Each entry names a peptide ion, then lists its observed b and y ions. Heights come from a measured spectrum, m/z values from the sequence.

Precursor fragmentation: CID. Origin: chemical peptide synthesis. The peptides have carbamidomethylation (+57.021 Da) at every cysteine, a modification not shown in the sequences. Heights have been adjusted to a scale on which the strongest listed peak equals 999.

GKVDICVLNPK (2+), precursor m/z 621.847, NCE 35
186.124	130	b2
244.166	290	y2
257.155	20	b5^2
285.192	170	b3
358.208	370	y3
400.219	260	b4
422.241	30	y7^2
471.293	190	y4
513.303	320	b5
529.289	20	y9^2
570.361	290	y5
593.337	100	y10^2
673.334	80	b6
730.392	909	y6
772.402	160	b7
843.476	500	y7
885.486	450	b8
958.503	999	y8
999.529	460	b9
1057.571	989	y9

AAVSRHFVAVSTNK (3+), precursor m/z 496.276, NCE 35
242.150	26	b3
261.156	26	y2
311.675	128	b6^2
359.708	13	y7^2
362.203	51	y3
385.209	653	b7^2
433.243	38	y8^2
434.743	704	b8^2
449.235	628	y4
470.262	512	b9^2
519.796	166	b10^2
548.304	256	y5
563.312	77	b11^2
579.823	38	y10^2
613.836	13	b12^2
619.341	999	y6
622.342	410	b6
623.339	525	y11^2
670.857	154	b13^2
672.873	538	y12^2
708.391	64	y13^2
718.409	359	y7
769.410	77	b7
865.478	51	y8
868.479	38	b8
939.516	13	b9

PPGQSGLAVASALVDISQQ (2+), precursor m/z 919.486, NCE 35
275.135	30	y2
362.167	250	y3
380.193	20	b4
467.225	40	b5
475.251	60	y4
524.246	10	b6
590.278	480	y5
637.330	100	b7
689.346	230	y6
708.367	200	b8
802.430	360	y7
807.436	729	b9
873.468	190	y8
878.473	450	b10
960.500	300	y9
965.505	140	b11
1031.537	519	y10
1036.542	330	b12
1130.605	160	y11
1149.626	360	b13
1201.642	110	y12
1248.695	999	b14
1314.726	20	y13
1363.722	120	b15
1371.748	40	y14
1458.780	60	y15
1476.806	569	b16
1563.838	160	b17
1691.896	40	b18

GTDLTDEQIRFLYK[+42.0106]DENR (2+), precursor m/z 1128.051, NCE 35
418.204	170	y3
533.231	30	y4
698.373	20	y10^2
703.337	40	y5
762.402	130	y11^2
826.923	879	y12^2
866.400	90	y6
884.437	30	y13^2
934.961	30	y14^2
979.484	60	y7
983.973	60	b16^2
991.503	999	y15^2
1040.995	40	b17^2
1049.016	70	y16^2
1099.540	10	y17^2
1276.617	20	b11
1389.701	40	b12
1552.764	30	b13
1722.870	30	b14
1837.897	190	b15
1966.939	40	b16

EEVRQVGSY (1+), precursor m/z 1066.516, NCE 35
514.262	70	b4
553.262	10	y5
642.321	30	b5
709.363	30	y6
741.389	20	b6
798.410	20	b7
808.431	999	y7
885.442	110	b8
937.474	140	y8

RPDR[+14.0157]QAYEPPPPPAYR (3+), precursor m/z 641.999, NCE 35
253.640	40	y4^2
254.161	40	b2
270.156	10	b4^2
302.166	20	y5^2
334.185	10	b5^2
350.692	70	y6^2
369.188	80	b3
369.704	10	b6^2
399.219	80	y7^2
447.745	150	y8^2
451.236	90	b7^2
506.272	60	y4
515.757	999	b8^2
539.305	10	b4
564.283	90	b9^2
603.325	40	y5
612.810	40	b10^2
661.336	20	b11^2
700.378	130	y6
709.862	20	b12^2
738.401	10	b6
778.404	210	y13^2
793.907	60	b14^2
797.430	110	y7
835.918	110	y14^2
875.439	90	b15^2
884.444	130	y15^2
894.483	749	y8
901.464	10	b7
1023.526	20	y9
1030.506	60	b8

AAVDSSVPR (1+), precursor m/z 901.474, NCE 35
272.172	40	y2
357.177	10	b4
371.240	20	y3
458.272	20	y4
531.241	20	b6
545.304	999	y5
630.309	10	b7
660.331	30	y6

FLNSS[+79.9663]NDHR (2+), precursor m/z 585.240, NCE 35
175.119	100	y1
261.160	529	b2
271.128	10	y4^2
312.178	999	y2
354.627	40	y5^2
375.203	549	b3
398.143	70	y6^2
427.205	100	y3
455.164	789	y7^2
462.235	140	b4
498.185	110	b8^2
511.706	390	y8^2
541.248	460	y4
629.233	60	b5
708.246	200	y5
743.276	90	b6
795.278	270	y6
858.303	270	b7
909.321	509	y7
995.362	90	b8
1022.405	40	y8

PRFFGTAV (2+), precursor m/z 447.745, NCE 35
189.123	210	y2
254.161	88	b2
290.171	18	y3
303.163	18	b5^2
347.193	35	y4
353.687	105	b6^2
389.206	999	b7^2
399.219	35	y7^2
401.230	53	b3
494.261	18	y5
548.298	140	b4
605.319	105	b5
641.329	53	y6
706.367	456	b6
777.404	754	b7

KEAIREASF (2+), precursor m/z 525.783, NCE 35
166.086	33	y1
221.637	50	b4^2
253.118	100	y2
258.145	50	b2
329.182	17	b3
364.208	17	b6^2
399.727	117	b7^2
442.266	33	b4
443.243	383	b8^2
453.198	83	y4
598.367	33	b5
609.299	166	y5
722.383	150	y6
727.410	50	b6
793.420	782	y7
798.447	117	b7
885.479	33	b8
922.463	999	y8

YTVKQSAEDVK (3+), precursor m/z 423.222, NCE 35
147.113	62	y1
245.629	37	y4^2
246.181	587	y2
246.644	100	b4^2
265.118	237	b2
310.674	25	b5^2
324.664	25	y6^2
354.190	50	b6^2
361.208	50	y3
364.187	25	b3
388.693	25	y7^2
389.708	100	b7^2
452.740	87	y8^2
454.230	62	b8^2
490.251	225	y4
492.282	100	b4
502.275	774	y9^2
511.743	999	b9^2
552.798	362	y10^2
561.288	162	y5
620.340	25	b5
648.320	62	y6
707.372	25	b6
776.378	25	y7
778.409	37	b7